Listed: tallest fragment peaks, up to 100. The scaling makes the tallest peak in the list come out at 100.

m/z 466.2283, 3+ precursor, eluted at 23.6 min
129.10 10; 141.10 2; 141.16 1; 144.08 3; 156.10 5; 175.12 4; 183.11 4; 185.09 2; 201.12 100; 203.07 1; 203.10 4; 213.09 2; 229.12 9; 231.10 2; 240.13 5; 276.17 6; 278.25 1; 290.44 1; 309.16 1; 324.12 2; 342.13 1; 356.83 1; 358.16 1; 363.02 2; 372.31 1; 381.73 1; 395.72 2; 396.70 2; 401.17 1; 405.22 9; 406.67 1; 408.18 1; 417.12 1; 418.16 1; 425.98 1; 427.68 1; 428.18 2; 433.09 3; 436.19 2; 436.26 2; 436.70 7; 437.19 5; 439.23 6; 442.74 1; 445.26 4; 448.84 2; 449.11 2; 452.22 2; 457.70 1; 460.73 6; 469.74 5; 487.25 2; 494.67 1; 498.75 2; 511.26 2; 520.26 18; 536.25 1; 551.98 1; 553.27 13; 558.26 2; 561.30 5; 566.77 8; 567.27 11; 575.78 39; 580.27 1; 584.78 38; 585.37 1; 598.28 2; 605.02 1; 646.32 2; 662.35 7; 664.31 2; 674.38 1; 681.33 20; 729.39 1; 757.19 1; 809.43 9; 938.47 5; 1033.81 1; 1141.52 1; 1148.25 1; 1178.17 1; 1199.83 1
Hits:
  DIETEKQNYTR, probability 0.99
Elemental formula: C58H93N17O23 | Mass error: +0.0 ppm | Matched intensity: 68% | Bonds covered: 9 of 10 | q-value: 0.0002 | Protein: Prephenate dehydratase (pheA, Q3Z6A4) | Protein positions: 164-174 | Precursor neutral mass: 1395.663 Da | Order not fixed by the main ion series: D1-I2
Interpreted peaks: y1 = 175.12 | a2 = 201.12 | int(ET-CO) = 203.10 | int(ET-H2O) = 213.09 | b2 = 229.12 | int(ET) = 231.10 | y2 = 276.17 | b3 = 358.16 | y6-NH3²⁺ = 396.70 | y6²⁺ = 405.22 | y3 = 439.23 | y7-H2O²⁺ = 460.73 | y7²⁺ = 469.74 | int(TEKQ) = 487.25 | y8-H2O²⁺ = 511.26 | y8²⁺ = 520.26 | y4-NH3 = 536.25 | y4 = 553.27 | y9-H2O²⁺ = 575.78 | y9²⁺ = 584.78 | y5-NH3 = 664.31 | y5 = 681.33 | y6 = 809.43 | y7 = 938.47

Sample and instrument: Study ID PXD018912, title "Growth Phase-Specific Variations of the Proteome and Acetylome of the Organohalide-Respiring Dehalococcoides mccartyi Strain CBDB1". This one is from Dehalococcoides mccartyi CBDB1. The sample: strain: CBDB1; material: cells; medium: carbonate-buffered synthetic medium with acetate, hydrogen and 1,2,3-trichlorobenzene. Proteolysis: trypsin.